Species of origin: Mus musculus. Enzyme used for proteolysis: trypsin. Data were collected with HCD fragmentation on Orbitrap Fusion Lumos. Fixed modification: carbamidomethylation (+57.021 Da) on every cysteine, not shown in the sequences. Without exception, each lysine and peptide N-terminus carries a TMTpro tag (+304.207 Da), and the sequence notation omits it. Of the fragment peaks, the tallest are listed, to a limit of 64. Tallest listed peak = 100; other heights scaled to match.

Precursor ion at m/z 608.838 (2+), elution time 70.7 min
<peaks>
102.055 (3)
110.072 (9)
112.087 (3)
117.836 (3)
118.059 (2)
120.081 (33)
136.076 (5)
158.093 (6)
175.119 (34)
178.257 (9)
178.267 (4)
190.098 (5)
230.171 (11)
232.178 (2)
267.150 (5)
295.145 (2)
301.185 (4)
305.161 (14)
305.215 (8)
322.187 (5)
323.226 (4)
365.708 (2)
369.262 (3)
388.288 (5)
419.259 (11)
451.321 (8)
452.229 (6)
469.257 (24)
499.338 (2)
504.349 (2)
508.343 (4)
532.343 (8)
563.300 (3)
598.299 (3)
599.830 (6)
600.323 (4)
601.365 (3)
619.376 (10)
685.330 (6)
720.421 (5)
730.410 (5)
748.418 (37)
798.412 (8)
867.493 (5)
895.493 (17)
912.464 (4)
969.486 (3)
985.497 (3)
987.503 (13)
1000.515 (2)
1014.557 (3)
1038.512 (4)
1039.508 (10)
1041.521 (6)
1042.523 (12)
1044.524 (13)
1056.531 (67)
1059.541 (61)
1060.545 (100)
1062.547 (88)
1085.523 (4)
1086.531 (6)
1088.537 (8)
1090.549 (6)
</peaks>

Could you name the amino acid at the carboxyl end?
Arginine, written R.

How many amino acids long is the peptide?
Residue count: 7.

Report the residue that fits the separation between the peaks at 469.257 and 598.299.
The interval measures 129.042 and matches glutamate (E), residue mass 129.043.

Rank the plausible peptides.
NLSEFFR
Conf.: 0.99

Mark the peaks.
102.06 is Imm-E, 112.09 is Imm-R-NH3, 120.08 is Imm-F, 158.09 is y1-NH3, 175.12 is y1, 305.16 is y2-NH3, 305.22 is cleaved tag, 322.19 is y2, 419.26 is b1, 452.23 is y3-NH3, 469.26 is y3, 504.35 is a2, 532.34 is b2, 598.30 is y4, 599.83 is p-H2O^2, 600.32 is p-NH3^2, 601.37 is b3-H2O, 619.38 is b3, 685.33 is y5, 720.42 is a4, 730.41 is b4-H2O, 748.42 is b4, 798.41 is y6, 867.49 is a5, 895.49 is b5

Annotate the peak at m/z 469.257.
For m/z 469.257, the assignment is y3: the last 3 residues (FFR), charge 1+.